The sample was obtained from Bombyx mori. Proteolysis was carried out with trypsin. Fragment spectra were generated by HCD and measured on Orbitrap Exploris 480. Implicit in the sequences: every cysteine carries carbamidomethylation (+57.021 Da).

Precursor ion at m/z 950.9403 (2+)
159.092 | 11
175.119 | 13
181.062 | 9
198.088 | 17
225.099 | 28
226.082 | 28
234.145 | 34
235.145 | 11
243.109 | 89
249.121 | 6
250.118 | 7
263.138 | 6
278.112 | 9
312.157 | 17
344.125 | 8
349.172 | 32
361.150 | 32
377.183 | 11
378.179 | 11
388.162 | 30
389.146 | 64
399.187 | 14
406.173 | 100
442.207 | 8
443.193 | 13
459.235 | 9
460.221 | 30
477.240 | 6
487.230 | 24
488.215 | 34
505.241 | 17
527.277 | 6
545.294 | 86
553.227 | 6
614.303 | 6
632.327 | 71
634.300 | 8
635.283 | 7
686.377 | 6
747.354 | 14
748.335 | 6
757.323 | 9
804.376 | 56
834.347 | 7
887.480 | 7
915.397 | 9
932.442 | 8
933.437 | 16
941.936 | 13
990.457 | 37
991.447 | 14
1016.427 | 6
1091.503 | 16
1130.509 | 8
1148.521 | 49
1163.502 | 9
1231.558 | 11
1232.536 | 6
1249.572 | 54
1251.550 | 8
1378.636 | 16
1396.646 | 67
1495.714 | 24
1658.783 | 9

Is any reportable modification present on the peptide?
None to report.

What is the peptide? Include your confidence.
1) QNYVFTGTWGDSPVDSK, probability 0.99

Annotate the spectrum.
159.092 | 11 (immonium W)
175.119 | 13 (?)
181.062 | 9 (?)
198.088 | 17 (?)
225.099 | 28 (b2-H2O+)
226.082 | 28 (b2-NH3+)
234.145 | 34 (y2+)
235.145 | 11 (internal YV-CO)
243.109 | 89 (b2+)
249.121 | 6 (?)
250.118 | 7 (internal NY-CO)
263.138 | 6 (internal YV)
278.112 | 9 (internal NY)
312.157 | 17 (internal PVD)
344.125 | 8 (?)
349.172 | 32 (y3+)
361.150 | 32 (?)
377.183 | 11 (internal NYV)
378.179 | 11 (a3+)
388.162 | 30 (b3-H2O+)
389.146 | 64 (b3-NH3+)
399.187 | 14 (internal DSPV)
406.173 | 100 (b3+)
442.207 | 8 (?)
443.193 | 13 (?)
459.235 | 9 (?)
460.221 | 30 (?)
477.240 | 6 (?)
487.230 | 24 (b4-H2O+)
488.215 | 34 (b4-NH3+)
505.241 | 17 (b4+)
527.277 | 6 (?)
545.294 | 86 (y5+)
553.227 | 6 (?)
614.303 | 6 (?)
632.327 | 71 (y6+)
634.300 | 8 (b5-H2O+)
635.283 | 7 (b5-NH3+)
686.377 | 6 (?)
747.354 | 14 (y7+)
748.335 | 6 (?)
757.323 | 9 (?)
804.376 | 56 (y8+)
834.347 | 7 (?)
887.480 | 7 (?)
915.397 | 9 (?)
932.442 | 8 (?)
933.437 | 16 (?)
941.936 | 13 (parent-H2O++)
990.457 | 37 (y9+)
991.447 | 14 (?)
1016.427 | 6 (?)
1091.503 | 16 (y10+)
1130.509 | 8 (y11-H2O+)
1148.521 | 49 (y11+)
1163.502 | 9 (?)
1231.558 | 11 (y12-H2O+)
1232.536 | 6 (y12-NH3+)
1249.572 | 54 (y12+)
1251.550 | 8 (b11-H2O+)
1378.636 | 16 (y13-H2O+)
1396.646 | 67 (y13+)
1495.714 | 24 (y14+)
1658.783 | 9 (y15+)

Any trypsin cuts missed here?
No.

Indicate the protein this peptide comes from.
Vitellogenin (A0A8R2M827), residues 1215 to 1231.

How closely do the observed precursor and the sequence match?
theoretical_mz=950.9392; error=+1.1 ppm.